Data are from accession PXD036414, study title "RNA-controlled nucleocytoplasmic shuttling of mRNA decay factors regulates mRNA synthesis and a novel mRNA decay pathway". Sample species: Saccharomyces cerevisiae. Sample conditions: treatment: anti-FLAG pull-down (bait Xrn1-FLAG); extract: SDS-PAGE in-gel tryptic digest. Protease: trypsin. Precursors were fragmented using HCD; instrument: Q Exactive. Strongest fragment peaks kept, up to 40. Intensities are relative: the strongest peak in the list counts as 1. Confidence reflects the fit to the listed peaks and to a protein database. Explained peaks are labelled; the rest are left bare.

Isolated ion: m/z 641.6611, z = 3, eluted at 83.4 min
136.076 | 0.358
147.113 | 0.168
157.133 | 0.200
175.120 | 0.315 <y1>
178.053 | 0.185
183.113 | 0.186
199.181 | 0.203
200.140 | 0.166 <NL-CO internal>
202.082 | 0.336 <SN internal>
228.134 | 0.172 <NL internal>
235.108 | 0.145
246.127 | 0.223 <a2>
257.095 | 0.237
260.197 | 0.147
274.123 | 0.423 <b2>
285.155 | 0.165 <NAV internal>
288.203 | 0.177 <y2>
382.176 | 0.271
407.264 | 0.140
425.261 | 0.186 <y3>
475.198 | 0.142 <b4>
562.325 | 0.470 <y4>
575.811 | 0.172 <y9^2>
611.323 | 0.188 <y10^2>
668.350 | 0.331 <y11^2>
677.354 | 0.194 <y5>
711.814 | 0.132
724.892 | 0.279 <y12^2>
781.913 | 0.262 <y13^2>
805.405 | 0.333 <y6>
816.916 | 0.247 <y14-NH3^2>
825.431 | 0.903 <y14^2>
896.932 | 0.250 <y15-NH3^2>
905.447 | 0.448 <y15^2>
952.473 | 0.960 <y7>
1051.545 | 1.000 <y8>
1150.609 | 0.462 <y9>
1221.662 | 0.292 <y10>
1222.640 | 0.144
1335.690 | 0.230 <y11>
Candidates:
1. IC(cam)SNLNAVVFQDHHLR: secure
PTMs: carbamidomethylation on C2
Theoretical neutral mass: 1921.9581 Da
Explained intensity: 79%
Backbone bonds with an ion: 15 of 15
Source protein: Nucleolar protein 12 (NOP12, Q08208)
Protein positions: 250-265